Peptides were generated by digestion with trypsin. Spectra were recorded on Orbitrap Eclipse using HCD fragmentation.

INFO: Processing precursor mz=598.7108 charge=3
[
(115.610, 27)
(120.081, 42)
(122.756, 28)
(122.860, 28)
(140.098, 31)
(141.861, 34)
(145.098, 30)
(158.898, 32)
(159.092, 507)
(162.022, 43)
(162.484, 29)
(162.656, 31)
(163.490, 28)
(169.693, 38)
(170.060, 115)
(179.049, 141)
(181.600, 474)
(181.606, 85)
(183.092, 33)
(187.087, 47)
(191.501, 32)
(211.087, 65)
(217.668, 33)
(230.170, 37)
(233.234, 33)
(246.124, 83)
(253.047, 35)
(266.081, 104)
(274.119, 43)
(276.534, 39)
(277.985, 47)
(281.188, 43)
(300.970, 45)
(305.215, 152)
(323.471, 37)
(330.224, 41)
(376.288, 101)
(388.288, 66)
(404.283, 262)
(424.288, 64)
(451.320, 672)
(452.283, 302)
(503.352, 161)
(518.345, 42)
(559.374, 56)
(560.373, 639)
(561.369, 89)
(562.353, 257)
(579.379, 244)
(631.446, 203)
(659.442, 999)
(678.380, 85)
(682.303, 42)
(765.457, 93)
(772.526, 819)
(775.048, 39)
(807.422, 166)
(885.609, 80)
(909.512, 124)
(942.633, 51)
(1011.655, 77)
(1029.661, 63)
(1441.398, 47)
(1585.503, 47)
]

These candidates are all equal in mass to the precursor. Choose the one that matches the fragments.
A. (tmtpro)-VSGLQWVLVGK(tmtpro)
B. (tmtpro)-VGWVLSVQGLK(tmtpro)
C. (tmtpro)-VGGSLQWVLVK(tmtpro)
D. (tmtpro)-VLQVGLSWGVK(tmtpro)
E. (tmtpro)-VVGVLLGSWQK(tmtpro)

Candidate E. Matched b and y ion counts: 2 for A, 2 for B, 2 for C, 2 for D and 12 for E.

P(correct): 0.99
Fragment ions: W immonium = 159.092; internal-SW-CO = 246.124; internal-SW = 274.119; tag ion = 305.215; a1 = 376.288; b1 = 404.283; y1 = 451.320; b2 = 503.352; b3 = 560.373; y2-H2O = 561.369; y2-NH3 = 562.353; y2 = 579.379; a4 = 631.446; b4 = 659.442; y3 = 765.457; b5 = 772.526; b6 = 885.609; y5 = 909.512; b7 = 942.633; b8-H2O = 1011.655; b8 = 1029.661